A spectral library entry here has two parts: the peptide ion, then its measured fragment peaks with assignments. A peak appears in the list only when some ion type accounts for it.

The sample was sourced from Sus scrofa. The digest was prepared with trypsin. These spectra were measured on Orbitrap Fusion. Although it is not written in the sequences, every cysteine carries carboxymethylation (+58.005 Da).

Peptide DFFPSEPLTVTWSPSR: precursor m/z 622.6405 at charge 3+
<peaks>
235.108,100.0 = a2
733.364,99.2 = y6
632.317,87.3 = y5
446.237,66.1 = y4
1143.616,54.4 = y10
263.103,54.0 = b2
933.474,38.4 = y8
832.431,33.0 = y7
359.205,30.6 = y3
296.124,27.7 = int(PSE-H2O)
314.135,27.7 = int(PSE)
728.875,16.4 = y13++
159.092,15.2 = W immonium
723.302,14.1 = b6
410.172,11.7 = b3
1125.602,9.9 = y10-H2O
625.321,9.5 = int(PSEPLT)
1359.687,9.2 = y12
294.182,9.1 = int(PLT-H2O)
524.273,9.1 = int(PSEPL)
705.294,8.5 = b6-H2O
802.408,8.3 = y14++
173.128,8.3 = int(TV-CO)
563.308,7.9 = y10-H2O++
572.312,7.7 = y10++
411.185,7.4 = int(PSEP)
719.871,7.3 = y13-H2O++
288.135,7.0 = int(TW)
185.092,6.4 = int(PS)
167.081,6.2 = int(PS-H2O)
260.140,6.1 = int(TW-CO)
461.204,6.0 = int(FPSE)
201.124,5.7 = int(TV)
342.178,5.4 = y3-NH3
1016.472,5.1 = b9-H2O
312.192,5.1 = int(PLT)
367.185,5.0 = y6++
671.343,4.8 = y12-H2O++
1272.664,4.5 = y11
</peaks>
How sure: 0.99

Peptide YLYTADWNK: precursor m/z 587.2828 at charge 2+
<peaks>
249.160,100.0 = a2
897.411,98.7 = y7
136.076,83.3 = Y immonium
734.349,36.3 = y6
277.155,31.7 = b2
633.300,19.7 = y5
447.236,16.9 = y3
261.156,11.4 = y2
562.263,10.9 = y4
1010.492,9.6 = y8
879.399,9.1 = y7-H2O
129.102,8.9 = y1-H2O
147.113,6.0 = y1
237.124,5.3 = int(YT-CO)
451.184,5.3 = int(YTAD)
265.119,5.1 = int(YT)
159.092,4.7 = W immonium
130.086,3.2 = y1-NH3
244.131,2.9 = y2-NH3
302.114,2.9 = int(DW)
496.746,2.3 = y8-H2O++
474.196,1.9 = int(TADW)
</peaks>
How sure: 0.99

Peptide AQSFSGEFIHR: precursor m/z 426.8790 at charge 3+
<peaks>
845.425,100.0 = y7
120.081,46.6 = F immonium
758.394,45.3 = y6
572.331,42.8 = y4
175.119,34.4 = y1
312.178,33.6 = y2
183.076,29.6 = b2-NH3
200.103,25.7 = b2
423.217,25.1 = y7++
425.262,25.0 = y3
701.372,11.6 = y5
379.701,9.8 = y6++
595.784,7.5 = y10-NH3++
827.415,6.6 = y7-H2O
540.266,6.5 = y9++
496.754,6.4 = y8++
274.105,5.6 = int(SGE)
342.186,5.2 = y5-H2O++
286.669,5.0 = y4++
295.151,4.9 = y2-NH3
287.135,4.1 = b3
531.266,4.0 = y9-H2O++
</peaks>
How sure: 0.99

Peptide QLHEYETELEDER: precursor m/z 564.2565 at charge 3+
<peaks>
661.313,100.0 = y5
304.161,80.8 = y2
548.230,74.9 = y4
419.188,33.4 = y3
800.354,33.3 = b6
790.356,33.0 = y6
883.386,26.5 = b7-H2O
1030.444,26.0 = b8
1012.435,22.3 = b8-H2O
891.402,21.1 = y7
175.118,20.1 = y1
884.370,18.6 = b7-NH3
783.331,16.6 = b6-NH3
491.224,16.2 = b4-NH3
530.219,14.1 = y4-H2O
654.285,12.0 = b5-NH3
772.345,11.3 = y6-H2O
782.341,11.3 = b6-H2O
490.239,10.9 = b4-H2O
508.252,10.8 = b4
231.097,10.5 = int(ET)
442.197,8.9 = b7-H2O++
213.087,8.7 = int(ET-H2O)
331.163,8.5 = y5++
559.215,8.0 = int(HEYE)
</peaks>
How sure: 0.99

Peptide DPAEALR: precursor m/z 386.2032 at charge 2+
<peaks>
175.118,100.0 = y1
102.055,95.8 = E immonium
86.096,74.2 = L/I immonium
488.283,45.2 = y4
359.240,43.7 = y3
256.129,25.2 = a3
559.319,24.0 = y5
271.177,17.7 = y2-NH3
158.092,17.3 = y1-NH3
185.092,16.3 = a2
288.203,14.2 = y2
284.123,12.3 = b3
213.086,12.0 = b2
470.272,11.4 = y4-H2O
</peaks>
How sure: 0.98